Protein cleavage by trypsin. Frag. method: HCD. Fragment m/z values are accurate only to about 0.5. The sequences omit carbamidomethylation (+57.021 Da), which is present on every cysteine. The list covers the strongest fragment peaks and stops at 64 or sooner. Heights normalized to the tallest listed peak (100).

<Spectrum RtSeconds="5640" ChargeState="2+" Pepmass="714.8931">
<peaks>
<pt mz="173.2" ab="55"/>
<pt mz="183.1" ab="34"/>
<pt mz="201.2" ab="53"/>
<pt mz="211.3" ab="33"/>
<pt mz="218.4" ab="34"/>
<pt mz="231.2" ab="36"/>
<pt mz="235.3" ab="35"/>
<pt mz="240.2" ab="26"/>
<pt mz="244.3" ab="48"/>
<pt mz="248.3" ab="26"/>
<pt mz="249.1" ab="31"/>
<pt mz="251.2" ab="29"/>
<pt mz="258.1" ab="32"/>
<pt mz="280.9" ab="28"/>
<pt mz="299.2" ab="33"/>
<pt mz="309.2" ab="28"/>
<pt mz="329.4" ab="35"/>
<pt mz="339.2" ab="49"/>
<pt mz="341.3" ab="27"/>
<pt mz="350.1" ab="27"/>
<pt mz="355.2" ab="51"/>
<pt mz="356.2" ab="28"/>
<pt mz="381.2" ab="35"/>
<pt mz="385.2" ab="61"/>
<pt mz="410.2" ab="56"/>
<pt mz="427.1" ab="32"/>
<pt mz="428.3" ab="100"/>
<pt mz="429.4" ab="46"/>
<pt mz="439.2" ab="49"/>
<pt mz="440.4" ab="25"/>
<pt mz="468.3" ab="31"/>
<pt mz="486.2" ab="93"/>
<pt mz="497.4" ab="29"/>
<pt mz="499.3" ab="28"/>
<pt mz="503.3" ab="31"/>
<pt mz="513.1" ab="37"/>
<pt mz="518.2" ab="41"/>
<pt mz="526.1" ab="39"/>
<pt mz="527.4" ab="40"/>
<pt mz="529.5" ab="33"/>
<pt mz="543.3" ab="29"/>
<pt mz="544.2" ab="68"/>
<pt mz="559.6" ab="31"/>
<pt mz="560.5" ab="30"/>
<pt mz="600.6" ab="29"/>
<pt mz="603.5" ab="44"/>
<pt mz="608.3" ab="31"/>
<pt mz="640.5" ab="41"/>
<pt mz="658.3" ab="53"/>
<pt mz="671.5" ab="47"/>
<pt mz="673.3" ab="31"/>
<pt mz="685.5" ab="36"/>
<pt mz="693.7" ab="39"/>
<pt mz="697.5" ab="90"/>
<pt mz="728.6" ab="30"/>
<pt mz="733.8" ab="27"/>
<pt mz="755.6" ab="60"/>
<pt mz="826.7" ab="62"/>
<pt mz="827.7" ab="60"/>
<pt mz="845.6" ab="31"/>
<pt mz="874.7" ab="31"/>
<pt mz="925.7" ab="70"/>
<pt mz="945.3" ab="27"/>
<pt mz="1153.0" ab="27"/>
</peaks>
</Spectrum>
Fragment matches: 173.2 = a2; 201.2 = b2; 218.4 = y2; 240.2 = b3-H2O; 258.1 = b3; 355.2 = b4-H2O; 428.3 = y4; 486.2 = b5-H2O; 529.5 = y5; 755.6 = y7; 826.7 = y8; 925.7 = y9
Proposed peptides:
1) EAGDMVALLTPIAK, 99%
Formula: C63H109N15O20S
Calculated monoisotopic mass: 1427.7694 Da
Intensity explained: 26%
Bonds covered: 8 of 13
Protein's organism: Deinococcus radiodurans
Observed mass: 1427.772 Da